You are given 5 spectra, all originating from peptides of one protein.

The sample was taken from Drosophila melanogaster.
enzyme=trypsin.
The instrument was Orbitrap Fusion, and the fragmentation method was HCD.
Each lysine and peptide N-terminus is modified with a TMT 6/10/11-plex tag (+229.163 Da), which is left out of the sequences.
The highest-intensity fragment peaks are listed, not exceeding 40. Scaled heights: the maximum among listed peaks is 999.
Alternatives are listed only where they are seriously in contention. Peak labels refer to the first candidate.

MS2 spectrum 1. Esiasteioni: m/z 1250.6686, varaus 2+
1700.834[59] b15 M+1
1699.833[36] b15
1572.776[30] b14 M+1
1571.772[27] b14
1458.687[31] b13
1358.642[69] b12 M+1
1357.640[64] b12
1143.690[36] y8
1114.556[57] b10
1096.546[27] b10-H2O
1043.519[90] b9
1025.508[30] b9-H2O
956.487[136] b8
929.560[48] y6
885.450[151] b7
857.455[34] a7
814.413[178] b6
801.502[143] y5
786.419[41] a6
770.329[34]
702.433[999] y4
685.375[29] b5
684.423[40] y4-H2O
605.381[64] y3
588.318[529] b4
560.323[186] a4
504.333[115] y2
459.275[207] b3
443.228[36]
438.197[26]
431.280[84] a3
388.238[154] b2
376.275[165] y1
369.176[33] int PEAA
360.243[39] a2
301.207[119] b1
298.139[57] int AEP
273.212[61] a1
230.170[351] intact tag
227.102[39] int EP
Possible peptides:
#1 ASAEPEAASAQDTLQVPTQK 99%

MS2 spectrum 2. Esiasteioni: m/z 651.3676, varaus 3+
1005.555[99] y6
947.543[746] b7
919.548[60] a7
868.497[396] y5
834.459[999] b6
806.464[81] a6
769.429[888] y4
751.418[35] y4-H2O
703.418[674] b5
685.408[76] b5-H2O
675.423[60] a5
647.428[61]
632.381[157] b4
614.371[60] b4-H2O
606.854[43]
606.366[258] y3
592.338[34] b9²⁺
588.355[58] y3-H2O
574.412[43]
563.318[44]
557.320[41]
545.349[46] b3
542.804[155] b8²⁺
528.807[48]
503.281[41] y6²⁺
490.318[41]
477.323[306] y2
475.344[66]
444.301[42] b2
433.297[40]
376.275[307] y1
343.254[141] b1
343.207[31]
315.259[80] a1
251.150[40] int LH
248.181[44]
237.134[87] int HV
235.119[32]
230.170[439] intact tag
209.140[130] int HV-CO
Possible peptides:
#1 ITTSAMLHVYETK 99%

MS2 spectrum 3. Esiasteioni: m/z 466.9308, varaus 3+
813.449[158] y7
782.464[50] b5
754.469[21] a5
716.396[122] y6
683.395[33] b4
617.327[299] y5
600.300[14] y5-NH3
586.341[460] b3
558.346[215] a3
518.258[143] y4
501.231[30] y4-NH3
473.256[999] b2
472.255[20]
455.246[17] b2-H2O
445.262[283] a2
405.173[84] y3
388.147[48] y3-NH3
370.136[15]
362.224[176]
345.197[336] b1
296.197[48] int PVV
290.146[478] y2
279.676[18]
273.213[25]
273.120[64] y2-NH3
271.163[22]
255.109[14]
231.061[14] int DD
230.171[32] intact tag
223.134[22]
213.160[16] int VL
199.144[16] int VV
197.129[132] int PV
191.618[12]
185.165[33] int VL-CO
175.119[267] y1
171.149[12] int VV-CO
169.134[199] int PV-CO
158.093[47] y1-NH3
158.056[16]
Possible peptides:
#1 DQIPVVLDDR 99%

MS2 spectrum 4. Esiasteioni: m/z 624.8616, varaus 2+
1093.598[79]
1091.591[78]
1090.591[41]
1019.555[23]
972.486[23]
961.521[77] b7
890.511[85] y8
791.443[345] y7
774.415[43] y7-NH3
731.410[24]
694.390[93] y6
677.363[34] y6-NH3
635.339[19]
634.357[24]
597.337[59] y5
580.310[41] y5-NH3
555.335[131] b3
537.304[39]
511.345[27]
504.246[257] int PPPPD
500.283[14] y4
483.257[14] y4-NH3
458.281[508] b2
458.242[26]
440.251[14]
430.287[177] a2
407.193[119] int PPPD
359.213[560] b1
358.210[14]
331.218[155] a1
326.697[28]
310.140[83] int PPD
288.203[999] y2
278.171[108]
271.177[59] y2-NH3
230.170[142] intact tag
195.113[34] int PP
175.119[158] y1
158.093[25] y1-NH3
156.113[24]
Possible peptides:
#1 EVPPPPDLR 99%

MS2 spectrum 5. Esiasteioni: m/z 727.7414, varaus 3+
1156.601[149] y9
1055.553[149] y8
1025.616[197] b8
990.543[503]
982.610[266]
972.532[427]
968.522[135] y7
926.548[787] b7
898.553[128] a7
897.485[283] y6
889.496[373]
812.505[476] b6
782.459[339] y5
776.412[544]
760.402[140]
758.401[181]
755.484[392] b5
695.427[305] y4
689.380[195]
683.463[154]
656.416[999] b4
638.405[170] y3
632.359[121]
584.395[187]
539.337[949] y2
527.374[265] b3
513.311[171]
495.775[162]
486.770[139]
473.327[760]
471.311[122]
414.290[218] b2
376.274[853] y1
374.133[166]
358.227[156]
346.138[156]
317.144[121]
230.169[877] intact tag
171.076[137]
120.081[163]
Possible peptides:
#1 AILEVGNVTSADSGVYK 99%

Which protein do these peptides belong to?
Stretchin-Mlck, isoform R (Strn-Mlck, A1ZA73).